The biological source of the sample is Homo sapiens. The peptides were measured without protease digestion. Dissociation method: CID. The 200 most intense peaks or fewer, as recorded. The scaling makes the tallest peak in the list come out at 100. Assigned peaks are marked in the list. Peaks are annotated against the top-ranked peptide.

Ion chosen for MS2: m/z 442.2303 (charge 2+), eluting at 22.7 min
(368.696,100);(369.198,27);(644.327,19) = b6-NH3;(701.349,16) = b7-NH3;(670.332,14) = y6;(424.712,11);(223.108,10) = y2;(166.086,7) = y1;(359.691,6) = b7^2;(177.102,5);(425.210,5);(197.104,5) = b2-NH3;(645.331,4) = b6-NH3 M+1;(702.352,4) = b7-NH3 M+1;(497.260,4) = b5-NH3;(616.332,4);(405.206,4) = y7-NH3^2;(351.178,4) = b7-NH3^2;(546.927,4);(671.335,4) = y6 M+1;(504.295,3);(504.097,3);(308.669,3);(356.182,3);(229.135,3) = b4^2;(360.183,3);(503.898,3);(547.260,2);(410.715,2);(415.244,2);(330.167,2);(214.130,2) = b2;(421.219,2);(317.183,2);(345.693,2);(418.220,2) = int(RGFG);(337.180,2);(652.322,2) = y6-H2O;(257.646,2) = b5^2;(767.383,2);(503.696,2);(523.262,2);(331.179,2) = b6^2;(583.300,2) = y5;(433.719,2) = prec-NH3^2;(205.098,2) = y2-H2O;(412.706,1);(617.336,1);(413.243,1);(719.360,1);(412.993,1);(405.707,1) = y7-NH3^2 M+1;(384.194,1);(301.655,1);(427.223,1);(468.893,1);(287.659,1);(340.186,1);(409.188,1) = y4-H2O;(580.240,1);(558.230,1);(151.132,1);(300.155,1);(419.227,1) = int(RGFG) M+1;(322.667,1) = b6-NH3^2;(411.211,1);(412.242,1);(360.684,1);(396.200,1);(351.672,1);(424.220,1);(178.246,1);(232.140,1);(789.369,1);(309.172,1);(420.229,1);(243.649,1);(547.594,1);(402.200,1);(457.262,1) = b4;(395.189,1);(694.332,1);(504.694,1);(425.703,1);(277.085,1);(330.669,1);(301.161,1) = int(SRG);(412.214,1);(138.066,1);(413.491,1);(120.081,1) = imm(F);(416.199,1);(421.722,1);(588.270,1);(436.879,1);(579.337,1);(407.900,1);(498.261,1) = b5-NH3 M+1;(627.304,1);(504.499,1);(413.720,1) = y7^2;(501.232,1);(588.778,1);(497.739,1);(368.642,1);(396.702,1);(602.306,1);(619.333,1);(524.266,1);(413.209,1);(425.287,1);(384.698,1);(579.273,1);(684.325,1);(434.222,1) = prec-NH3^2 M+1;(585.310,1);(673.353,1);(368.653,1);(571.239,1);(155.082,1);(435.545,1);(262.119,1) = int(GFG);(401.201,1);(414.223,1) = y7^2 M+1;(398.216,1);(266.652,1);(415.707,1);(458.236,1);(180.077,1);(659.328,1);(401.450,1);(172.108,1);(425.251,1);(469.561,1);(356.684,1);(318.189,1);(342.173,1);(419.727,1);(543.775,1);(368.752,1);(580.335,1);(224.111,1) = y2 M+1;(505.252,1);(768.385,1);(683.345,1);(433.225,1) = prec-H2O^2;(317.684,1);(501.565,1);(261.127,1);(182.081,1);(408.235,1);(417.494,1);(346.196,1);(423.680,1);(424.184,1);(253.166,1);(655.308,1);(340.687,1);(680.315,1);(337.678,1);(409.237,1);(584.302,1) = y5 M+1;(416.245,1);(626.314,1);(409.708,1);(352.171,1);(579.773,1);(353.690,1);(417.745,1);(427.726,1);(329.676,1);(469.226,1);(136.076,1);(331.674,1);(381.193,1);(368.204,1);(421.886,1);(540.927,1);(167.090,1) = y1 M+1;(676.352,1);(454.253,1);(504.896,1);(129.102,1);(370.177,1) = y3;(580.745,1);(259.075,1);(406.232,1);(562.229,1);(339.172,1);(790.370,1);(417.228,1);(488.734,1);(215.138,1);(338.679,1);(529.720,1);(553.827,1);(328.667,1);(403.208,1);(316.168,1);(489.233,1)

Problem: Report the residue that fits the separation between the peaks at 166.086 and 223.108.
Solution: The separation is 57.022, consistent with glycine (G) at residue mass 57.021.

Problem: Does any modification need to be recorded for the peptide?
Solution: No reportable modification.

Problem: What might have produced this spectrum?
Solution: GRSRGFGF
P(correct): 99%

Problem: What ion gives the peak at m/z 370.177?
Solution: The ion y3 accounts for m/z 370.177: the last 3 residues (FGF), charge 1+.